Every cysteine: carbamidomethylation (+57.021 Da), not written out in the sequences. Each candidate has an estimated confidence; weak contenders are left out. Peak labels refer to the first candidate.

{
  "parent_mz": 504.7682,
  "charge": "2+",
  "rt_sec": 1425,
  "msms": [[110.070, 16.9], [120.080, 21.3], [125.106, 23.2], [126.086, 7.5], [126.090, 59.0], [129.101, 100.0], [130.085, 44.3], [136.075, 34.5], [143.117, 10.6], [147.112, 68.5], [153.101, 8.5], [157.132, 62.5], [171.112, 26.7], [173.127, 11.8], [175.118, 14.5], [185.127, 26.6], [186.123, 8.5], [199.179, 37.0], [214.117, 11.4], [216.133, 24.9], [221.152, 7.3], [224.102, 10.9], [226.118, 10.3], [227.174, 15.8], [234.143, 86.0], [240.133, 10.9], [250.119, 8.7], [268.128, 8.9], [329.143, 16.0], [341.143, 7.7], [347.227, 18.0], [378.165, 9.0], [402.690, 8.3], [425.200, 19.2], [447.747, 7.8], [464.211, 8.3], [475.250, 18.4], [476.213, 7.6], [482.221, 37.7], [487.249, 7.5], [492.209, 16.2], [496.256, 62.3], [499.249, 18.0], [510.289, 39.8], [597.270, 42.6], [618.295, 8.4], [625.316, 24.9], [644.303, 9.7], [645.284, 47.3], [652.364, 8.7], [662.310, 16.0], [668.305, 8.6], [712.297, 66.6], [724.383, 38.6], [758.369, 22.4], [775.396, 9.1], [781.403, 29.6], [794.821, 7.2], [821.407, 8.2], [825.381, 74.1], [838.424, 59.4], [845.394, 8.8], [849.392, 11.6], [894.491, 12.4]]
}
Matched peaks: [(147.112, "y1"), (234.143, "y2"), (347.227, "y3"), (510.289, "y4"), (625.316, "y5"), (724.383, "y6"), (838.424, "y7"), (171.112, "b1"), (499.249, "b4"), (662.310, "b5"), (775.396, "b6"), (129.101, "y1-H2O"), (130.085, "y1-NH3"), (216.133, "y2-H2O"), (821.407, "y7-NH3"), (268.128, "b2-NH3"), (482.221, "b4-NH3"), (644.303, "b5-H2O"), (645.284, "b5-NH3"), (758.369, "b6-NH3"), (845.394, "b7-NH3"), (143.117, "a1"), (496.256, "precursor-NH3++"), (186.123, "internal NV-CO"), (214.117, "internal NV"), (329.143, "internal NVD"), (378.165, "internal VDY"), (492.209, "internal NVDY"), (136.075, "imm(Y)")]
Sequences that fit: {"(+42.01)-KNVDYLSK": "90%"}
Mods: acetylation on the N-terminus
Molecular formula: C45H73N11O15
Calculated mass: 1007.5288 Da
Precursor mass error: -6.8 ppm
Cleavages seen: 7 of 7
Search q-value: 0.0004
Protein: Aromatic amino acid hydroxylase (Fjoh_1902, A5FIM7)
Taxon: Flavobacterium johnsoniae
Observed mass: 1007.522 Da

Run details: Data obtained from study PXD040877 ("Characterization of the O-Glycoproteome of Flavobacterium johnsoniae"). Origin (species): Flavobacterium johnsoniae UW101. Recorded for this sample: strain: UW101; material: soluble fraction; extract: SDS-PAGE gel bands, trypsin digest. The proteins underwent trypsin digestion. The instrument was Orbitrap Fusion Lumos.